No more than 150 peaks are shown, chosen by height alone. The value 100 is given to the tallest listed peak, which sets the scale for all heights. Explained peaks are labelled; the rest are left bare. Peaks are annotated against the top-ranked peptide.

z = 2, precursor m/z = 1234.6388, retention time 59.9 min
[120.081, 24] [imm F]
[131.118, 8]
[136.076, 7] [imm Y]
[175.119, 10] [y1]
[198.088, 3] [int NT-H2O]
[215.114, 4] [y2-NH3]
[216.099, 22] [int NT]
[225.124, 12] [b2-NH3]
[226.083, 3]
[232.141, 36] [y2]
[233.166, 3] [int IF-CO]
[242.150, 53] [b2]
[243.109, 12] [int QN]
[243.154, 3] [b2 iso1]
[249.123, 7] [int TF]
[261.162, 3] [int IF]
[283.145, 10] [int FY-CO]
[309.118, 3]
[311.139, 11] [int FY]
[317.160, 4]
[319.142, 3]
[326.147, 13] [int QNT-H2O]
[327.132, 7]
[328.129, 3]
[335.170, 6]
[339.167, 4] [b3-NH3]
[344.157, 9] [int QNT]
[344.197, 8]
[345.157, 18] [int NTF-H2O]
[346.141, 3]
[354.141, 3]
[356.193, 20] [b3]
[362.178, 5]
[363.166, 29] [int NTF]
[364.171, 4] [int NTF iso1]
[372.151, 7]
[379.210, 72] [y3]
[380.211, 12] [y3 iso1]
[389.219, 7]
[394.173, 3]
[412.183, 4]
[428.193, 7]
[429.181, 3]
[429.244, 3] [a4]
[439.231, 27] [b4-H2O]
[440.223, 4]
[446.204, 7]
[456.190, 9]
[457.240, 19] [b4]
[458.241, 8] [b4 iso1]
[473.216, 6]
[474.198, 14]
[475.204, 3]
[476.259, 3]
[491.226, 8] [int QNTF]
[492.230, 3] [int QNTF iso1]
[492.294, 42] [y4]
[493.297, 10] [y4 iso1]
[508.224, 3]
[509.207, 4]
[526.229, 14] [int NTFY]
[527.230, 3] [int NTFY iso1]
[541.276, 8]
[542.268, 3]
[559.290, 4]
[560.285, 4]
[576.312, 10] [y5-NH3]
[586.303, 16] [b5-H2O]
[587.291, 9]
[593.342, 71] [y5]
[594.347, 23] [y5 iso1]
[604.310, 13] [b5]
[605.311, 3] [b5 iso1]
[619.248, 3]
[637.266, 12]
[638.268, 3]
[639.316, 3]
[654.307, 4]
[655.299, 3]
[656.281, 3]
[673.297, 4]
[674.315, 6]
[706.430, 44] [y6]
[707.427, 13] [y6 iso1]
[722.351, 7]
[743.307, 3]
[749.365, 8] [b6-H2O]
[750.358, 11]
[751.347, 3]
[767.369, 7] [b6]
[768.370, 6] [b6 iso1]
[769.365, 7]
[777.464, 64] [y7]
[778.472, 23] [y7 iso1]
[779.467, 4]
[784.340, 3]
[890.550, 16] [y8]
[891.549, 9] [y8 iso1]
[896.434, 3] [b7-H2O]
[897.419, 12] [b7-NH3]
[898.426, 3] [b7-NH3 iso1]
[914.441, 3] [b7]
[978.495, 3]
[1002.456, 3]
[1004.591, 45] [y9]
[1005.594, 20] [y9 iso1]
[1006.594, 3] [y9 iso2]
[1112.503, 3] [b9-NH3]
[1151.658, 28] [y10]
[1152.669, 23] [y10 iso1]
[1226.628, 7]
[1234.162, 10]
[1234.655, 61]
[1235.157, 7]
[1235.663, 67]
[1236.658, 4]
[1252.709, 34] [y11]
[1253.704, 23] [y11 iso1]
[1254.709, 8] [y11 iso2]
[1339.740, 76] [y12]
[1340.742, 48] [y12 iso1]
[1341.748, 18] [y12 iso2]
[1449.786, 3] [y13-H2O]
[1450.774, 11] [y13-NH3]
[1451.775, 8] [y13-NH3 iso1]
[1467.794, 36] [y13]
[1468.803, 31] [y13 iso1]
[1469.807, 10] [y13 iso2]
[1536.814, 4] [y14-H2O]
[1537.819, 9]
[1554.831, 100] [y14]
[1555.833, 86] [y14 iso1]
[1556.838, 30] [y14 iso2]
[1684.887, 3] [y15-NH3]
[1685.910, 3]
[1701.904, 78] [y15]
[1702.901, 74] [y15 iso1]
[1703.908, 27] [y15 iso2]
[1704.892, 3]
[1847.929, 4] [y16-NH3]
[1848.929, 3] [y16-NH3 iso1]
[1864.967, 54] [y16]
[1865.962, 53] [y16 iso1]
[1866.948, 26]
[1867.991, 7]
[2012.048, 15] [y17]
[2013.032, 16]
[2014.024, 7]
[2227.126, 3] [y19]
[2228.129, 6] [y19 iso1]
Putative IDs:
  LQNTFYFSQSTFNLALTIFGR - very strong
Precursor error: +3.8 ppm; Backbone bonds with an ion: 19 of 20; Protein match: Cyclin-I2 (CCNI2, Q6ZMN8); Residues the ladder does not order: L1-Q2

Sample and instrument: Sample organism: Homo sapiens. The digesting enzyme was trypsin. Dissociation method: HCD.